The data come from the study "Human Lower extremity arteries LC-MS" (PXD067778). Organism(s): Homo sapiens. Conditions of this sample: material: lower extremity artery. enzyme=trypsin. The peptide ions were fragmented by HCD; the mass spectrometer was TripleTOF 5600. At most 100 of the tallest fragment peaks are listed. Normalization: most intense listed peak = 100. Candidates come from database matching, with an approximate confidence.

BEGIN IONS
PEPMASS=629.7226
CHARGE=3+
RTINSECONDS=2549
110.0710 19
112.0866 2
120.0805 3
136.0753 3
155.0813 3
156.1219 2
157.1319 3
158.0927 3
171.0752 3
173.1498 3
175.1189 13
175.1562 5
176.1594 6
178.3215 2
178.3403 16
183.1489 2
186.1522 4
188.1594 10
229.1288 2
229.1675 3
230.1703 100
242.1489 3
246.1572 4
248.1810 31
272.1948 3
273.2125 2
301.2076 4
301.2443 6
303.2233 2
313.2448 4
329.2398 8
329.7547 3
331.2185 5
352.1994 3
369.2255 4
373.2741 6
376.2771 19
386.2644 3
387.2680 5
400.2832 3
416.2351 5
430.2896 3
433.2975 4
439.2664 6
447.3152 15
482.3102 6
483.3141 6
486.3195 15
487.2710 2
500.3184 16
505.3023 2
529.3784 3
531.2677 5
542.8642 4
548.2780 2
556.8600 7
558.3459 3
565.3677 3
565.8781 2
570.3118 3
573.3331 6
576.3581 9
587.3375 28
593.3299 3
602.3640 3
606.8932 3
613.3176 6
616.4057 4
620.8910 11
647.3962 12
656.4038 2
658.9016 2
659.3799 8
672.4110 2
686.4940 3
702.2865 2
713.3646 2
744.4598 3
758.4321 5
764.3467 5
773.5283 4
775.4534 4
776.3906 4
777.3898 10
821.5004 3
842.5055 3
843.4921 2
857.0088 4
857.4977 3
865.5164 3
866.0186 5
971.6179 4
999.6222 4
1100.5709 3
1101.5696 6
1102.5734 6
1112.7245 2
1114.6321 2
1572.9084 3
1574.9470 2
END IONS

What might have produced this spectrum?
1) (tmt)-VK(tmt)SPELQAEAK(tmt) (99%)

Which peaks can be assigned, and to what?
cleaved tag = 230.1703; a(1) = 301.2443; b(1) = 329.2398; y(1) = 376.2771; b(3) 2+ = 387.2680; y(2)-NH3 = 430.2896; y(2) = 447.3152; b(5) 2+ = 500.3184; b(6) 2+ = 556.8600; y(3)-H2O = 558.3459; y(3) = 576.3581; b(7) 2+ = 620.8910; y(4) = 647.3962; b(8) 2+ = 656.4038; b(2) = 686.4940; y(5)-NH3 = 758.4321; b(3) = 773.5283; y(5) = 775.4534; b(5) = 999.6222; b(6) = 1112.7245; y(8) = 1114.6321